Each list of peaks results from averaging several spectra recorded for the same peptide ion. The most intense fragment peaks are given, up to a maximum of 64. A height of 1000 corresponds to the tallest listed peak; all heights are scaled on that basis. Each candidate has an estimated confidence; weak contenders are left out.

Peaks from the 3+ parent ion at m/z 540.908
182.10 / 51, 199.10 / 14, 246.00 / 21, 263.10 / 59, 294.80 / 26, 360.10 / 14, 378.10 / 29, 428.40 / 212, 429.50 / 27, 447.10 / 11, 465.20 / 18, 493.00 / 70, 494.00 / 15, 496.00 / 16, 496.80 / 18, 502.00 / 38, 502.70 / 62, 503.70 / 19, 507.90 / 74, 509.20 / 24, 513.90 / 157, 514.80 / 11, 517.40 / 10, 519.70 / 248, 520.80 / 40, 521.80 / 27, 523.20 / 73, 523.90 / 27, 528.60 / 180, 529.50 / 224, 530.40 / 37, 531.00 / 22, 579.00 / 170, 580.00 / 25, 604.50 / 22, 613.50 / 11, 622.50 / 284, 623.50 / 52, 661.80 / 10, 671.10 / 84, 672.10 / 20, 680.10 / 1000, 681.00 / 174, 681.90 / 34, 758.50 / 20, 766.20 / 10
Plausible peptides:
1) DM[Oxidation]DSTAEGPIPC[Carbamidomethyl]RR - 99%
Molecular formula: C63H105N21O25S2
Explained intensity: 62%
Bond coverage: 7 of 13
Protein: Disks large-associated protein 4 (Dlgap4, P97839)
Organism: Rattus norvegicus
Assignments:
182.10 / 51 <?>, 199.10 / 14 <?>, 246.00 / 21 <?>, 263.10 / 59 <b2>, 294.80 / 26 <y4²⁺>, 360.10 / 14 <?>, 378.10 / 29 <b3>, 428.40 / 212 <y7²⁺>, 429.50 / 27 <?>, 447.10 / 11 <?>, 465.20 / 18 <?>, 493.00 / 70 <y8²⁺>, 494.00 / 15 <?>, 496.00 / 16 <?>, 496.80 / 18 <?>, 502.00 / 38 <?>, 502.70 / 62 <?>, 503.70 / 19 <?>, 507.90 / 74 <?>, 509.20 / 24 <?>, 513.90 / 157 <?>, 514.80 / 11 <?>, 517.40 / 10 <?>, 519.70 / 248 <y9-H2O²⁺ or y9-NH3²⁺>, 520.80 / 40 <?>, 521.80 / 27 <?>, 523.20 / 73 <?>, 523.90 / 27 <?>, 528.60 / 180 <y9²⁺>, 529.50 / 224 <?>, 530.40 / 37 <?>, 531.00 / 22 <?>, 579.00 / 170 <y10²⁺>, 580.00 / 25 <?>, 604.50 / 22 <?>, 613.50 / 11 <?>, 622.50 / 284 <y11²⁺>, 623.50 / 52 <?>, 661.80 / 10 <?>, 671.10 / 84 <y12-H2O²⁺>, 672.10 / 20 <?>, 680.10 / 1000 <y12²⁺>, 681.00 / 174 <?>, 681.90 / 34 <?>, 758.50 / 20 <?>, 766.20 / 10 <?>

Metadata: The sample was prepared from Rattus norvegicus. The technique used to fragment the peptides was CID. Fragments were measured at unit resolution, so match them within 0.5 m/z.